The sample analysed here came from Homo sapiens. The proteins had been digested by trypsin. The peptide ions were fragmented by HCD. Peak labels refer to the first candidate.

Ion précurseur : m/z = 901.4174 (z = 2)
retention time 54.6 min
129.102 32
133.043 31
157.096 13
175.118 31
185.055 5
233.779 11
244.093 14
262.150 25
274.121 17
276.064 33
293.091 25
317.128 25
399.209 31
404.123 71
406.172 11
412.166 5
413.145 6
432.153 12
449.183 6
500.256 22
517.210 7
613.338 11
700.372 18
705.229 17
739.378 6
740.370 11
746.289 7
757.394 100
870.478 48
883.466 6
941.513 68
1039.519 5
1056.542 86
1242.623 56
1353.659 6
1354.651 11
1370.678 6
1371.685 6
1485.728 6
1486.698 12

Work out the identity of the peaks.
175.118 y1 | 262.150 y2 | 399.209 y3 | 500.256 y4 | 613.338 y5 | 700.372 y6 | 757.394 y7 | 870.478 y8 | 941.513 y9 | 1056.542 y10 | 1242.623 y11 | 1370.678 y12 | 157.096 b1 | 317.128 b2 | 432.153 b3 | 746.289 b5 | 739.378 y7-H2O | 740.370 y7-NH3 | 1039.519 y10-NH3 | 1353.659 y12-NH3 | 129.102 a1 | 244.093 internal DQ | 276.064 internal C(cam)D | 404.123 internal C(cam)DQ | 133.043 immonium C(cam) | 1371.685 y12 M+1

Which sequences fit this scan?
(carb)-IC(cam)DQWDALGSLTHSR (confident)